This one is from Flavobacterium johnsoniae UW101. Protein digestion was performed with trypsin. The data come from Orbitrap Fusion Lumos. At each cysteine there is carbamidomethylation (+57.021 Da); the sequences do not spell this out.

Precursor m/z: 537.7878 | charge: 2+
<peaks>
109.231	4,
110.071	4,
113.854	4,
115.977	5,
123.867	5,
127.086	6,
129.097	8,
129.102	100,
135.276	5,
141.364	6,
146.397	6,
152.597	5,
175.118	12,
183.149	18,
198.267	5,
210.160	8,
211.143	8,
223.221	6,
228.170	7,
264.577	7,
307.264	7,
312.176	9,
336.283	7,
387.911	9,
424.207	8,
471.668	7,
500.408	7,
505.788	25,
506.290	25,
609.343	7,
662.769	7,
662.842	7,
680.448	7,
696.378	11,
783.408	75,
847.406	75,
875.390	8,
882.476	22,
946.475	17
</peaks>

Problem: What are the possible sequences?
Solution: KVSSLM[+15.9949]THR
Probability: 99%
Other candidates: none

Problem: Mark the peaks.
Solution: y1 (175.118) | y2 (312.176) | y7 (847.406) | y7 2+ (424.207) | y8 (946.475) | b2 (228.170) | y5-CH4SO (609.343) | y6-CH4SO (696.378) | y7-CH4SO (783.408) | y8-CH4SO (882.476) | b2-H2O (210.160) | b2-NH3 (211.143) | p-CH4SO 2+ (505.788) | imm H (110.071) | p-CH4SO 2+ isotope (506.290)